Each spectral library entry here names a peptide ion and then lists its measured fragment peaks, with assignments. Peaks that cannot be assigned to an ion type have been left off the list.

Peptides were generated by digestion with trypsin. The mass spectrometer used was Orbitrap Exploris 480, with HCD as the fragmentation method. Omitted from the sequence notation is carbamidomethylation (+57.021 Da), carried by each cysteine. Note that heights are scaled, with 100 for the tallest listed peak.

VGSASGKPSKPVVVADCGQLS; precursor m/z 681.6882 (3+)
    mz=912.9651 int=100 (b19²⁺)
    mz=219.1334 int=97 (y2)
    mz=740.4109 int=89 (b16²⁺)
    mz=587.3130 int=52 (b7)
    mz=157.0966 int=46 (b2)
    mz=197.1280 int=37 (internal-PV)
    mz=820.4249 int=35 (b17²⁺)
    mz=133.0426 int=33 (C(cam) immonium)
    mz=899.4863 int=33 (b10)
    mz=186.0867 int=31 (internal-GQ)
    mz=848.9382 int=30 (b18²⁺)
    mz=129.1019 int=29 (a2)
    mz=1095.6146 int=26 (b12)
    mz=1194.6818 int=25 (b13)
    mz=346.1170 int=25 (internal-CGQ)
    mz=296.1959 int=24 (internal-PVV)
    mz=244.1287 int=23 (b3)
    mz=597.8454 int=21 (b13²⁺)
    mz=771.3938 int=21 (b9)
    mz=1293.7516 int=20 (b14)
    mz=297.1547 int=20 (b4-H2O)
    mz=647.3812 int=18 (b14²⁺)
    mz=313.1856 int=17 (internal-KPS)
    mz=226.1182 int=17 (b3-H2O)
    mz=276.0645 int=17 (internal-DC)
    mz=273.1553 int=17 (internal-SGK)
    mz=384.1867 int=15 (b5-H2O)
    mz=315.1664 int=14 (b4)
    mz=731.4037 int=14 (b16-H2O²⁺)
Match probability: 99%

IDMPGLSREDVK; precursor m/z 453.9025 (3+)
    mz=500.7741 int=100 (y9²⁺)
    mz=147.1125 int=75 (y1)
    mz=246.1813 int=73 (y2)
    mz=129.1021 int=61 (y1-H2O)
    mz=1000.5405 int=48 (y9)
    mz=229.1180 int=45 (b2)
    mz=903.4901 int=39 (y8)
    mz=201.1230 int=32 (a2)
    mz=130.0860 int=28 (y1-NH3)
    mz=566.2946 int=18 (y10²⁺)
    mz=733.3815 int=13 (y6)
Match probability: 99%